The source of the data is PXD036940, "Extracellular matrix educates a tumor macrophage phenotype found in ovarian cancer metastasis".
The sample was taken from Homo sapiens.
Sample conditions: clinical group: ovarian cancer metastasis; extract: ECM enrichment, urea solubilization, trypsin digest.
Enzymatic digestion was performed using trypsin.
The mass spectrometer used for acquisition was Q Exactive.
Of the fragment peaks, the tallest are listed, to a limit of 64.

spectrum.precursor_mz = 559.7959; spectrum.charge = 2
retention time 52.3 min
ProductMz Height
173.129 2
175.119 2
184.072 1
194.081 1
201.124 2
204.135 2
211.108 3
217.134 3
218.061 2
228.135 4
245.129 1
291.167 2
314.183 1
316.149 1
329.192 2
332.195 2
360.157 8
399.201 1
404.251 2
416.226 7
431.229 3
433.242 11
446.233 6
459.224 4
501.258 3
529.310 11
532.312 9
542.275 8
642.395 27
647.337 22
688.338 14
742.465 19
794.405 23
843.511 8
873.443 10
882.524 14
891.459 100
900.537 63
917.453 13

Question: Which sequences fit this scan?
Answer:
1. VQPFN[Deamidated]VTQGK - 99%

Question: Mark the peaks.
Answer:
891.459	y8
794.405	y7
647.337	y6
433.242	y4
873.443	y8-H2O
532.312	y5
360.157	int PFN[Deamidated]
446.233	y8++
228.135	b2
459.224	int PFN[Deamidated]V
211.108	b2-NH3
501.258	y9-H2O++
217.134	int PF-CO
204.135	y2
173.129	int VT-CO
332.195	y3
201.124	int VT
316.149	int N[Deamidated]VT
314.183	y3-H2O
245.129	int PF

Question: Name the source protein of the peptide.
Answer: Lysosome-associated membrane glycoprotein 2 (LAMP2, P13473), residues 352 to 361.

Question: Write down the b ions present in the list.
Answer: b2.

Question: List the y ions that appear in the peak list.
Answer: y2, y3, y4, y5, y6, y7 and y8.

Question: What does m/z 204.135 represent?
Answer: The peak at m/z 204.135 belongs to y2, i.e. the last 2 residues (GK), charge 1+.